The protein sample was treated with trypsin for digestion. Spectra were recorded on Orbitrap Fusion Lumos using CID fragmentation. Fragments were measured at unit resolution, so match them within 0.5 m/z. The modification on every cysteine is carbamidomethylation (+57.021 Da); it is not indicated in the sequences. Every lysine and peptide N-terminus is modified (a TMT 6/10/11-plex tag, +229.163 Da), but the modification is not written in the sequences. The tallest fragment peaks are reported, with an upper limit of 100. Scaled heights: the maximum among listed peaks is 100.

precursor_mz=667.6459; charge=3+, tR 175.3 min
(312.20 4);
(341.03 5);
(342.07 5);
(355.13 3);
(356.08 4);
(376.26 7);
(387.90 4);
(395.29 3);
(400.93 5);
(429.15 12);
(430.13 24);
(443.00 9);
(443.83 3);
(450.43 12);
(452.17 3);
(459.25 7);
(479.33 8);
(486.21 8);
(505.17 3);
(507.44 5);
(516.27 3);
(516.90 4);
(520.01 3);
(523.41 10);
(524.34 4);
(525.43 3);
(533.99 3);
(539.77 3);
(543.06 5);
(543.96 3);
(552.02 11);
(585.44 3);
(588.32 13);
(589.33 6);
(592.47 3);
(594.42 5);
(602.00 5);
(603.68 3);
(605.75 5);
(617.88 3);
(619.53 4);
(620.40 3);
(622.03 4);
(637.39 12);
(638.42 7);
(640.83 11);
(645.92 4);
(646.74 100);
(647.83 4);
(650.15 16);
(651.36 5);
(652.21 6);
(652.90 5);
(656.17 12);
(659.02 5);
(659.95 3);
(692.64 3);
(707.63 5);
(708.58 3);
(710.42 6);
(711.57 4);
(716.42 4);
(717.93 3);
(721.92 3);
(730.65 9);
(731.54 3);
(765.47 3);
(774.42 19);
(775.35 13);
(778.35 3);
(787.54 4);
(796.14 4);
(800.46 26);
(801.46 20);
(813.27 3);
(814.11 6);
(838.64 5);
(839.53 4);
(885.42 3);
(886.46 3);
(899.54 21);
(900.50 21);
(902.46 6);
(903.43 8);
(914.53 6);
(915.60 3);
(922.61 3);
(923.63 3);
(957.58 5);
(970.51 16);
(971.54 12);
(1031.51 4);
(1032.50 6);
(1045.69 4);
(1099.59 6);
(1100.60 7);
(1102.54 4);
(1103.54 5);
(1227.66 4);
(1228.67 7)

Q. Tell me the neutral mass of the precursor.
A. 1999.916 Da, which is the difference m/z − 1.00728 multiplied by 3.

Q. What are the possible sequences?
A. FMEYVAEQWEM(ox)HR (99%)

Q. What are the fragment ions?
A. y2 at 312.20, y3 at 459.25, y4 at 588.32, y5 at 774.42, y6 at 902.46, y7 at 1031.51, y7++ at 516.27, y8 at 1102.54, y8++ at 552.02, b3 at 637.39, b4 at 800.46, b5 at 899.54, b5++ at 450.43, b6 at 970.51, b7 at 1099.59, b8 at 1227.66, y6-H2O++ at 443.00, y4 13C at 589.33, b6 13C at 971.54

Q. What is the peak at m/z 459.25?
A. The peak at m/z 459.25 belongs to y3, i.e. the last 3 residues (MHR), charge 1+.